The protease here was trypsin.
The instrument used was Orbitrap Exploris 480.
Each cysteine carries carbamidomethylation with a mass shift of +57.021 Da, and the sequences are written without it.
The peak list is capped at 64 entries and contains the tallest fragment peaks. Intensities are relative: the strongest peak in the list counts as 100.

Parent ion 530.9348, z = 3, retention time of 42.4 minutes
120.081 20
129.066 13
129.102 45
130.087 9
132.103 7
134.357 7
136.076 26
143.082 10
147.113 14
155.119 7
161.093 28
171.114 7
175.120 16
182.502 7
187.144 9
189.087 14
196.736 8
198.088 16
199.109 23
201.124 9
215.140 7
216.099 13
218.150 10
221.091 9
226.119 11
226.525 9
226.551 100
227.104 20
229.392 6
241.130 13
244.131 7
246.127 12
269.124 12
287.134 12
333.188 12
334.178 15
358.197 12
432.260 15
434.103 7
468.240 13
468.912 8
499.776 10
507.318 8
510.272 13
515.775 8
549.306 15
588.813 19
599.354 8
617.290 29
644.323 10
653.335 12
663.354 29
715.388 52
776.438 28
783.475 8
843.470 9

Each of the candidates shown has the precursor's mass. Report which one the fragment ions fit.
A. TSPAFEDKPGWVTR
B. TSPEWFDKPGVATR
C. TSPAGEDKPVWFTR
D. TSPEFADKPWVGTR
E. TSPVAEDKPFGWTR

D
For the b and y ions, the match counts are 6 for A, 5 for B, 3 for C, 8 for D and 3 for E.

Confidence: 0.99
Peak identities:
  175.12 y1
  333.19 y3
  432.26 y4
  715.39 y6
  358.20 y6++
  588.81 y10++
  653.34 y11++
  468.24 y12+++
  189.09 b2
  644.32 y11-H2O++
  161.09 a2
  120.08 imm. F
Likely interfering peptide: AGSALNLM(ox)AAK, charge 2, m/z 531.78; its peaks: b2 129.07, y1 147.11, b3 216.10, y2 218.15, b4 287.13, y5 549.31, y6 663.35, y7 776.44